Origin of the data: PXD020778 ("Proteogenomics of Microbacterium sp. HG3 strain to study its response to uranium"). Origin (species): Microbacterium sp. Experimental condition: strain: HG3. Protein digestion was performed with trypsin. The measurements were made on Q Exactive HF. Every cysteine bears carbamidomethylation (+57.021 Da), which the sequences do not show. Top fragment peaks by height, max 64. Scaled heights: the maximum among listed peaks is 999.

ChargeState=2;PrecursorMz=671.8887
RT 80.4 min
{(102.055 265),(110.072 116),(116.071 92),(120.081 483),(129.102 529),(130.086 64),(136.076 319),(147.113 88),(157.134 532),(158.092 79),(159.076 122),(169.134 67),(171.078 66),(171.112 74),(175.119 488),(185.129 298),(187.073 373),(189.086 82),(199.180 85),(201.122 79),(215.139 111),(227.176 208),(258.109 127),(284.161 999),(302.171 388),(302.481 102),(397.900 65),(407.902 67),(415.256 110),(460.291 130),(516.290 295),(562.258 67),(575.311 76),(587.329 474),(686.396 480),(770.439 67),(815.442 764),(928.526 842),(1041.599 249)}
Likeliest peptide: STLLLEVAAQAAR
Conf.: 0.99
Error: +0.9 ppm | Bonds covered: 8 of 12 | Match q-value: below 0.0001 | From protein: DNA repair protein RadA (radA, A0ACD4B4P7) | Location: 106-118 | Order not fixed by the main ion series: S1-T2, A9-A12
Fragment annotation: {"102.055": "immonium E", "158.092": "y1-NH3", "171.078": "b2-H2O", "171.112": "internal VA", "175.119": "y1", "189.086": "b2", "199.180": "internal LL-CO", "215.139": "internal TL", "227.176": "internal LL", "284.161": "b3-H2O", "302.171": "b3", "415.256": "b4", "516.290": "y5", "587.329": "y6", "686.396": "y7", "815.442": "y8", "928.526": "y9", "1041.599": "y10"}